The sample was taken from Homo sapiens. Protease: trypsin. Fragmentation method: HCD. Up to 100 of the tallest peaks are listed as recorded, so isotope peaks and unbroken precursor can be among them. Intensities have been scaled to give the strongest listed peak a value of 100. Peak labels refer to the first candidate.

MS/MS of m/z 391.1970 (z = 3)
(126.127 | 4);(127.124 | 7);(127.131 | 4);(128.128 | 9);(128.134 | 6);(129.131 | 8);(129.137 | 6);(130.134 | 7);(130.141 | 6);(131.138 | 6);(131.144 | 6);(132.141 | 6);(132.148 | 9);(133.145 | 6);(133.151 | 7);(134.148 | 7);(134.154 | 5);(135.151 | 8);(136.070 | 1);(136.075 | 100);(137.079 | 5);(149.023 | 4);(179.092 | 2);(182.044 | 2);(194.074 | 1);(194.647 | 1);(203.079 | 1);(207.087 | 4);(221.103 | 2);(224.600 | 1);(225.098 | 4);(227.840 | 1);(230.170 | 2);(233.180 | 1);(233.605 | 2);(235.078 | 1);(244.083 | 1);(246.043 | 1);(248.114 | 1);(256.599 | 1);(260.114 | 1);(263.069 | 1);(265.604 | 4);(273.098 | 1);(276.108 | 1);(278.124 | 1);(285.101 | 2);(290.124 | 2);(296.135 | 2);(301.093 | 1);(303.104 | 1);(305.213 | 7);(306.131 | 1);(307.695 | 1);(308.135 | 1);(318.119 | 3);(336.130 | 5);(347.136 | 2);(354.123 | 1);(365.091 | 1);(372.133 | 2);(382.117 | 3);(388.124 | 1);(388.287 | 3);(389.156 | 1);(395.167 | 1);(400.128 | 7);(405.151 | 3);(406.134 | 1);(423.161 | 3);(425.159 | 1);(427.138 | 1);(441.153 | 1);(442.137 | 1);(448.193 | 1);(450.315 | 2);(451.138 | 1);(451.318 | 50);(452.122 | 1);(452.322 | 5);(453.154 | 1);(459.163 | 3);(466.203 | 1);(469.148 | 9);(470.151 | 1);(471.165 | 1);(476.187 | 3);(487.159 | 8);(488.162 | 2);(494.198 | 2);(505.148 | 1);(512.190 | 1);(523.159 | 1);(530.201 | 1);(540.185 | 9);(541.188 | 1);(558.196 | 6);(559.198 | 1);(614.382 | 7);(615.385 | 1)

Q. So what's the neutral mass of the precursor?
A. Taking the proton mass 1.00728 off the m/z and then multiplying by 3 gives 1170.569 Da.

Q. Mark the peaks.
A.
y1 +K[TMTpro]	451.318
y2 +Y	614.382
y2^2+	307.695
b2 +DM[Oxidation]	263.069
b3 +H	400.128
b4 +S	487.159
b4^2+	244.083
b5 +A	558.196
b3-CH4SO	336.130
b3-H2O	382.117
b4-CH4SO	423.161
b4-H2O	469.148
b5-CH4SO	494.198
b5-H2O	540.185
a3	372.133
a4	459.163
a5	530.201
internal-HS-H2O	207.087
internal-HS	225.098
internal-HSA-H2O	278.124
internal-M[Oxidation]H	285.101
internal-HSA	296.135
immonium Y	136.075
cleaved tag	305.213
reporter	126.127
reporter	127.124
reporter	127.131
reporter	128.128
reporter	128.134
reporter	129.131
reporter	129.137
reporter	130.134
reporter	130.141
reporter	131.138
reporter	131.144
reporter	132.141
reporter	132.148
reporter	133.145
reporter	133.151
reporter	134.148
reporter	134.154
reporter	135.151
immonium Y M+1	137.079
y1 M+1	452.322
b4-H2O M+1	470.151
b4 M+1	488.162
b5-H2O M+1	541.188
b5 M+1	559.198
y2 M+1	615.385

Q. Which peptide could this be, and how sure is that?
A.
  DM[Oxidation]HSAYK[TMTpro] (0.90)

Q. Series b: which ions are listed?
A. b2, b3, b4 and b5.

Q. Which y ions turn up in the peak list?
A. y1 and y2.